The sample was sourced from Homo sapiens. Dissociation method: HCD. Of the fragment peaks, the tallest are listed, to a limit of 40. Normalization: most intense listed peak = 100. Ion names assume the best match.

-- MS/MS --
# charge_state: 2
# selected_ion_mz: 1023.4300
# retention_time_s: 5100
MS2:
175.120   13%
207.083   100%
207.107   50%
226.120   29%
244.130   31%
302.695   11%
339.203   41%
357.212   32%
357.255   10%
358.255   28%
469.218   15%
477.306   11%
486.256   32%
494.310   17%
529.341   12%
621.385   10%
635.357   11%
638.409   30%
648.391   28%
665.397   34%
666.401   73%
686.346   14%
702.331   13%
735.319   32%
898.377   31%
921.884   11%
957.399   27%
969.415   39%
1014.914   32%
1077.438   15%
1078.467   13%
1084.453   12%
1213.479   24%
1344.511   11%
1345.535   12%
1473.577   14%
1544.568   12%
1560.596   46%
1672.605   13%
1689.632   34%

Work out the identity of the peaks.
y4 at 469.218, y6 at 735.319, y7 at 898.377, y8 at 969.415, y9 at 1084.453, y10 at 1213.479, y11 at 1344.511, y12 at 1473.577, y13 at 1560.596, y14 at 1689.632, b2 at 244.130, b3 at 357.212, b4 at 486.256, b6 at 702.331, b9 at 1077.438, b15(2+) at 921.884, b16(2+) at 957.399, y14-NH3 at 1672.605, b2-H2O at 226.120, b3-H2O at 339.203, precursor-NH3(2+) at 1014.914

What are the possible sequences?
DKLESEMEDAYHEHQAN (firm)

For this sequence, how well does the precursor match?
The expected m/z is 1023.4289, making the error +1.1 ppm.

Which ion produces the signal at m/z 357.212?
The m/z 357.212 peak is b3, meaning the first 3 residues (DKL), charge 1+.

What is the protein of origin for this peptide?
Splicing factor, proline- and glutamine-rich (SFPQ, P23246), residues 517 to 533.

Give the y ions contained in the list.
y4, y6, y7, y8, y9, y10, y11, y12, y13 and y14.